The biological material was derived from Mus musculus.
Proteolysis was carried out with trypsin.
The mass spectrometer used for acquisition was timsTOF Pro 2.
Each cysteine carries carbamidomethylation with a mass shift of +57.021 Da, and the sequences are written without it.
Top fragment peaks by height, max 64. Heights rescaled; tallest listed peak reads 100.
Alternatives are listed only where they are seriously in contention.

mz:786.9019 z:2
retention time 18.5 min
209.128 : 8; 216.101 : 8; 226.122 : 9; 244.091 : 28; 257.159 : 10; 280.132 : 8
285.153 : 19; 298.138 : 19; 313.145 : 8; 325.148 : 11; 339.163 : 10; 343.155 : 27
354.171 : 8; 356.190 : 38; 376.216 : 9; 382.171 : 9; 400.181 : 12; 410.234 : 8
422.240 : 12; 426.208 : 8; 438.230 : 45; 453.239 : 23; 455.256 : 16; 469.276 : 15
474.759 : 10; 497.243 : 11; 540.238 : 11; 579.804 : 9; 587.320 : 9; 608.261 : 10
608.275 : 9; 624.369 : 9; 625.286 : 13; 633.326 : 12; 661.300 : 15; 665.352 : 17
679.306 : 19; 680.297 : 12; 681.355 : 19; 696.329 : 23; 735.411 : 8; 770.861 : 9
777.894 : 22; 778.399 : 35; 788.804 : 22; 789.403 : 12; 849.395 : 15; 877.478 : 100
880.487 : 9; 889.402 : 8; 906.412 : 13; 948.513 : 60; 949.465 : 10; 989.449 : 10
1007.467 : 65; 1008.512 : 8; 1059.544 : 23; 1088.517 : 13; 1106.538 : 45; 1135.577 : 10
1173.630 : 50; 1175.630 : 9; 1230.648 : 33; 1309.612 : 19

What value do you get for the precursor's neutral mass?
With 1.00728 as the proton mass, (m/z − 1.00728) × 2 = 1571.789 Da.

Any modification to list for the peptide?
Modifications to report: none.

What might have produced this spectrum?
QDVGPQAPVGSVYQK [99%]

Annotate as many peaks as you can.
216.101 is a2, 244.091 is b2, 257.159 is y2-H2O, 325.148 is b3-H2O, 343.155 is b3, 382.171 is b4-H2O, 400.181 is b4, 438.230 is y3, 474.759 is y9^2, 497.243 is b5, 587.320 is y11^2, 608.261 is b6-NH3, 625.286 is b6, 665.352 is y13^2, 679.306 is b7-NH3, 681.355 is y6, 696.329 is b7, 777.894 is precursor-H2O^2, 778.399 is precursor-NH3^2, 877.478 is y8, 948.513 is y9, 949.465 is b10, 1059.544 is y10-NH3, 1135.577 is b12, 1173.630 is y11, 1230.648 is y12

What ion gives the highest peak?
Assignment for m/z 877.478: y8, i.e. the last 8 residues (PVGSVYQK), charge 1+.

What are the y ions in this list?
y3, y6, y8, y9, y11, y12 and y13.

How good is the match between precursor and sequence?
From the calculated m/z, 786.9045, an error of -3.3 ppm follows.